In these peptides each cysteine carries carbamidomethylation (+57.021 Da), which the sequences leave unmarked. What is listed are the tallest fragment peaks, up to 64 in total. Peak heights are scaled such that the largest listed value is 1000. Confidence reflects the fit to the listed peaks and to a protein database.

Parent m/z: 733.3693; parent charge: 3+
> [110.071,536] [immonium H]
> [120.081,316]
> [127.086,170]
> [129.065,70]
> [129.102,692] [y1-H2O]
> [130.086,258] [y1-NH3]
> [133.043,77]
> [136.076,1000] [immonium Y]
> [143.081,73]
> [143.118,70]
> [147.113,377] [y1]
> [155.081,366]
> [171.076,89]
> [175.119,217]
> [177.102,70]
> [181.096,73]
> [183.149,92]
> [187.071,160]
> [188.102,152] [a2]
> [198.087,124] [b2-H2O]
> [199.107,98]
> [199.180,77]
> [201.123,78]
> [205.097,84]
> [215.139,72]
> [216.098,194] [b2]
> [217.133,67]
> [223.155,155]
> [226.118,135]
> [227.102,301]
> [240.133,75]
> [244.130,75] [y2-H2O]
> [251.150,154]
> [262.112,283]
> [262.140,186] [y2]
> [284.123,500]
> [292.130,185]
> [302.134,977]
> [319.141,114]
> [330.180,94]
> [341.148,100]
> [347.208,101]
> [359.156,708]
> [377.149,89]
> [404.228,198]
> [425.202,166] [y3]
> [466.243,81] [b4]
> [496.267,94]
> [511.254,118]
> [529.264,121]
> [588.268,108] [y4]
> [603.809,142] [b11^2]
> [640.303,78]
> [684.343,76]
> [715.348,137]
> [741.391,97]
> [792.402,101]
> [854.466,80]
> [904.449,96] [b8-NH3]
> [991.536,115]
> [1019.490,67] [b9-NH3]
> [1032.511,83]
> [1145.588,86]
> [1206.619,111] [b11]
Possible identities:
* NTLHIADRDIGIYQYYDK	fairly high
PTMs: none
Molecular formula: C99H148N26O31

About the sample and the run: The peptide ions were fragmented by HCD. Material: synthetic peptides.